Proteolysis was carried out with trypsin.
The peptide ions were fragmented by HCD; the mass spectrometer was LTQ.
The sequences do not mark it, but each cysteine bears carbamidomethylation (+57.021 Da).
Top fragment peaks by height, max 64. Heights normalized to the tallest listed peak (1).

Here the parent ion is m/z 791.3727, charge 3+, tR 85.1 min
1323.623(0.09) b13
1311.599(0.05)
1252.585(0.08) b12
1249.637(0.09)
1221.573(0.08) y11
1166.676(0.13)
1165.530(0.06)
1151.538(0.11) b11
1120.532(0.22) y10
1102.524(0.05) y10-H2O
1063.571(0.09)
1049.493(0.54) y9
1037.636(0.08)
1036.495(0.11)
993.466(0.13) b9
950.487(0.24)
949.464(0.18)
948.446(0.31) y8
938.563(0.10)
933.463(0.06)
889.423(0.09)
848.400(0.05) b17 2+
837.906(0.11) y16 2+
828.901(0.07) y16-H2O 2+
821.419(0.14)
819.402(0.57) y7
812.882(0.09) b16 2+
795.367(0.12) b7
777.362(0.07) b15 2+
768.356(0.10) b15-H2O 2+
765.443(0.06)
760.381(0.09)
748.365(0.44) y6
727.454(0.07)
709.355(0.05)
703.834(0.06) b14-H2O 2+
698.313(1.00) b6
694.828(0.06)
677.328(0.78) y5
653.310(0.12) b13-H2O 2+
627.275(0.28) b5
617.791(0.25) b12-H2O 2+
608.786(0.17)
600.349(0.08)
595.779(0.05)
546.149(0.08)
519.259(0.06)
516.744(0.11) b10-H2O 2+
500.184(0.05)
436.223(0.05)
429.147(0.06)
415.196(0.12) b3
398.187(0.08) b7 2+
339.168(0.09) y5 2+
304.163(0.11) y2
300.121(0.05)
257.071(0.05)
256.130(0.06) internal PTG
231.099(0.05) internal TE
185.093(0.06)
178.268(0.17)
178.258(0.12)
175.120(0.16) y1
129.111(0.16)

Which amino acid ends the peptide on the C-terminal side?
R = arginine.

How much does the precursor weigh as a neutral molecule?
2371.096 Da = 3 × (m/z − 1.00728).

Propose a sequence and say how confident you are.
1) REEPDAPPTGTTATEAAPFEER [99%]

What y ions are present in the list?
y1, y2, y5, y6, y7, y8, y9, y10, y11 and y16.

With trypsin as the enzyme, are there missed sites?
Missed sites: 1, after R1.